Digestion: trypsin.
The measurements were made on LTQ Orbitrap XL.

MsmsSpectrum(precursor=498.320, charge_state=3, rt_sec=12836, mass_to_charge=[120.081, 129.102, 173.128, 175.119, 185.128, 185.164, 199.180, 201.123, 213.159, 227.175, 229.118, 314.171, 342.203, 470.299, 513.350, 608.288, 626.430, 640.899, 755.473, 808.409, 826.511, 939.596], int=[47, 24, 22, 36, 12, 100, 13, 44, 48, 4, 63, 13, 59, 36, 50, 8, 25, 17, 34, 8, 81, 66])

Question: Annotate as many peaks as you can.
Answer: 175.119 [y1], 185.128 [int LA], 185.164 [a2], 199.180 [int LL-CO], 201.123 [int LD-CO], 213.159 [b2], 227.175 [int LL], 229.118 [int LD], 314.171 [int LAE], 342.203 [int LDL], 470.299 [y8(2+)], 513.350 [y4], 626.430 [y5], 640.899 [y11(2+)], 755.473 [y6], 826.511 [y7], 939.596 [y8]

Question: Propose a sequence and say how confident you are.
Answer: VLDLLLAELPLKR
Probability: 0.99
Other possibilities: -